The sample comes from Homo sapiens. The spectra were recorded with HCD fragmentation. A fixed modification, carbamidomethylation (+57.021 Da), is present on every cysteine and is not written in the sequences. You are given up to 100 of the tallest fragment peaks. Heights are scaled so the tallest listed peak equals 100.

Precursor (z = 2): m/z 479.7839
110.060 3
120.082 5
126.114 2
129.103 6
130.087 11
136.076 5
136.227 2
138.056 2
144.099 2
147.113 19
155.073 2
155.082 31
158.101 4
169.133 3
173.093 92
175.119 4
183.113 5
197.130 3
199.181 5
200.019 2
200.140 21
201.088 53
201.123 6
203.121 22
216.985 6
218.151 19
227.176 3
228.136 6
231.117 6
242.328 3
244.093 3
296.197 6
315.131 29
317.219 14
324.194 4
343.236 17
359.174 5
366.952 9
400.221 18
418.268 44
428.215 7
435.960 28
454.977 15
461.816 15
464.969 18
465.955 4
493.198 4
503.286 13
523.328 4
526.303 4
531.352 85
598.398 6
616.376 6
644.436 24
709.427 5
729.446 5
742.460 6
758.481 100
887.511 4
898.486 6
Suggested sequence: AENILTVAK (0.99)
Calculated mass: 957.5495 Da | Error: +3.9 ppm | Protein match: WASH complex subunit 3 (WASHC3, Q9Y3C0) | Residues: 124-132 | Organism: Homo sapiens
Ion assignments:
m/z 147.11: y(1)
m/z 218.15: y(2)
m/z 317.22: y(3)
m/z 418.27: y(4)
m/z 531.35: y(5)
m/z 644.44: y(6)
m/z 758.48: y(7)
m/z 201.09: b(2)
m/z 315.13: b(3)
m/z 428.22: b(4)
m/z 129.10: y(1)-18
m/z 130.09: y(1)-17
m/z 200.14: y(2)-18
m/z 201.12: y(2)-17
m/z 173.09: a(2)
m/z 400.22: a(4)
m/z 199.18: internal-IL-28
m/z 227.18: internal-IL
m/z 228.14: internal-NI
m/z 244.09: internal-EN